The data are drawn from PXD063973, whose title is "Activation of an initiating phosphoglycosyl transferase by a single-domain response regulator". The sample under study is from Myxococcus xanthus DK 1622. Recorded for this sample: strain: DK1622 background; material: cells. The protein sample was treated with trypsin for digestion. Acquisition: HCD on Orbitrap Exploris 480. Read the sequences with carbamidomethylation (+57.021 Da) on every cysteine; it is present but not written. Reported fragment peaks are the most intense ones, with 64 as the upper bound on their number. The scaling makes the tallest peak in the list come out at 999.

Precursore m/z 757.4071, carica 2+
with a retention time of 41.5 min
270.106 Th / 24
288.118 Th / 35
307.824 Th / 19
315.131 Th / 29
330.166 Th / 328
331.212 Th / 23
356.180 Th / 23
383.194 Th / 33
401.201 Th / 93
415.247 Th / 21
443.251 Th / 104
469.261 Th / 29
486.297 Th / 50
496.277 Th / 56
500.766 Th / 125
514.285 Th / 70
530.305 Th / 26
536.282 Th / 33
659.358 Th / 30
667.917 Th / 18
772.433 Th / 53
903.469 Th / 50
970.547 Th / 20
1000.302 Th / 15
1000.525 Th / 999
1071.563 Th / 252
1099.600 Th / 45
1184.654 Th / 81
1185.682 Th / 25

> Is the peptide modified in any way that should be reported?
No modification to report.

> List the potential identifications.
SELLAPMLEAQGVR
Match confidence: 99%
Could also be: none in contention

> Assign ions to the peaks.
331.21 [y_3]; 530.31 [y_5]; 659.36 [y_6]; 772.43 [y_7]; 903.47 [y_8]; 1000.53 [y_9]; 500.77 [y_9++]; 1071.56 [y_10]; 536.28 [y_10++]; 1184.65 [y_11]; 330.17 [b_3]; 443.25 [b_4]; 514.29 [b_5]; 496.28 [b_5-H2O]

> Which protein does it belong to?
histidine kinase (MXAN_0612, Q1DEP3), residues 274 to 287.

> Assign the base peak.
For m/z 1000.525, the assignment is y_9: the last 9 residues (PMLEAQGVR), charge 1+.